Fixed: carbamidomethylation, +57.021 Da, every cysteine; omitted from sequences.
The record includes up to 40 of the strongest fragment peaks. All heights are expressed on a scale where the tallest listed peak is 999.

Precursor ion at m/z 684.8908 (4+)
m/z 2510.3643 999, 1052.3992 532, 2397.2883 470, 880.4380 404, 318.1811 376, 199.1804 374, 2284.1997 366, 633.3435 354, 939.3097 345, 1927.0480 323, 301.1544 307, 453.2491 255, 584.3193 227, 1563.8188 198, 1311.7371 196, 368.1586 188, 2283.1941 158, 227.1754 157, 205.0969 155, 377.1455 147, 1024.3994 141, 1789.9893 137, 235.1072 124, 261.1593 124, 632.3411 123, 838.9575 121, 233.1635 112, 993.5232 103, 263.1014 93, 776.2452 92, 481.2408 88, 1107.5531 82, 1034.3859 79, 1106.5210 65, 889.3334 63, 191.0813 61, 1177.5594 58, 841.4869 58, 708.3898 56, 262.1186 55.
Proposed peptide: LIIIDEIHLLHDDRGPVLESLVAR
Estimated confidence: good, 90%
Modifications: none; Precursor mass error: +0.3 ppm; Backbone bonds with an ion: 8 of 23; Protein: U5 small nuclear ribonucleoprotein 200 kDa helicase (NEMVEDRAFT_v1g158557, A7RH22); Residues: 611-634; Stretches of unproven order: D5-I7, H11-D12, D13-R24
Labelled peaks:
1311.74  y12
1563.82  y14
838.96  y15 2+
1789.99  y16
1927.05  y17
2284.20  y20
2397.29  y21
2510.36  y22
227.18  b2
199.18  a2

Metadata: Sample: Nematostella vectensis. Proteins were cut into peptides with trypsin. Instrument of acquisition: Q Exactive. These are deconvoluted peaks, so an ion of higher charge, the precursor included, can appear at its 1+ m/z.